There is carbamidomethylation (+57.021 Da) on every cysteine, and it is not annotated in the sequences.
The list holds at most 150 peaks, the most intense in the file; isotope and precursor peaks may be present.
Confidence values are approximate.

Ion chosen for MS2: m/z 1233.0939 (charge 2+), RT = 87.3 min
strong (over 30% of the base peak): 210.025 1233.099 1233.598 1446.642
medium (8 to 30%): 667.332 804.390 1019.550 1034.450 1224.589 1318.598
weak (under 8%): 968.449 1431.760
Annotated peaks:
- 1019.550: y10
- 1431.760: y13
- 968.449: y17^2
- 667.332: b6
- 804.390: b7
- 1034.450: b9
- 1318.598: b11
- 1446.642: b12
- 1224.589: precursor-NH3^2
- 1233.099: precursor^2
- 1233.598: precursor^2 M+1
ID: TLDTVHHDDFHQPNFTGAAITK (very likely, 90%)
Elemental formula: C109H161N31O35; Theoretical neutral mass: 2464.1771 Da; Intensity explained: 90%; Bonds covered: 6 of 21; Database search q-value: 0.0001

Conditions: Source organism: Arabidopsis thaliana. Experimental condition: strain: Col-0; material: flower buds. Proteolysis was carried out with trypsin. Instrument used: Q Exactive.